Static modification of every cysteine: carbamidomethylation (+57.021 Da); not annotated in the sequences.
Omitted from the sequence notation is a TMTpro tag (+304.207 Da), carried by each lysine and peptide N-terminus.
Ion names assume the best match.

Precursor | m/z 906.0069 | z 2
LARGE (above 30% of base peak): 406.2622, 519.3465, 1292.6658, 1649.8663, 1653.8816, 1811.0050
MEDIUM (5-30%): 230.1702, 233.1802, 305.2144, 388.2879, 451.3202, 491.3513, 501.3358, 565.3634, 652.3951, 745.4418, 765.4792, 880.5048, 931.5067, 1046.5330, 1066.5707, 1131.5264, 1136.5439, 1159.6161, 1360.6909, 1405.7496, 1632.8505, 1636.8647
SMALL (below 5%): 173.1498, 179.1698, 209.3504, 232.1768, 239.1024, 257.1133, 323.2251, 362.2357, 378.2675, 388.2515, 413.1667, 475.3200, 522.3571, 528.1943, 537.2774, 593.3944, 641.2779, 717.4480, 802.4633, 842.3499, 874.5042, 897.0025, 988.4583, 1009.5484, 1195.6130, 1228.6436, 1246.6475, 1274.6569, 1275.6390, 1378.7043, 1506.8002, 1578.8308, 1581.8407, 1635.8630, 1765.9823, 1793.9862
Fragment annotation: 451.3202: y1 +K | 565.3634: y2 +N | 652.3951: y3 +S | 765.4792: y4 +L | 880.5048: y5 +D | 1009.5484: y6 +E | 1066.5707: y7 +G | 1195.6130: y8 +E | 1292.6658: y9 +P | 1405.7496: y10 +L | 406.2622: b1 +T | 519.3465: b2 +L | 745.4418: b4 +PE | 802.4633: b5 +G | 931.5067: b6 +E | 1046.5330: b7 +D | 1159.6161: b8 +L | 1246.6475: b9 +S | 1360.6909: b10 +N | 1274.6569: y9-18 | 1275.6390: y9-17 | 501.3358: b2-18 | 1228.6436: b9-18 | 378.2675: a1 | 491.3513: a2 | 717.4480: a4 | 897.0025: prec-18^2 | 1811.0050: prec | 413.1667: internal PEGE | 528.1943: internal PEGED | 641.2779: internal PEGEDL | 305.2144: intact tag
Matches: {"TLPEGEDLSNK": "99%"}
Modifications: only the fixed ones | Error: +1.3 ppm | Intensity explained: 69% | Bond coverage: 10 of 10 | Species: Python bivittatus | Measured neutral mass: 1809.999 Da

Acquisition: The sample was obtained from Python bivittatus. Sample details: material: heart ventricle tissue; mixed: pooled feeding timepoints (TMT multiplex). Peptides were generated by digestion with trypsin. Data acquired on Q Exactive HF-X. Fragment peaks have been charge-reduced to 1+ wherever their charge could be determined.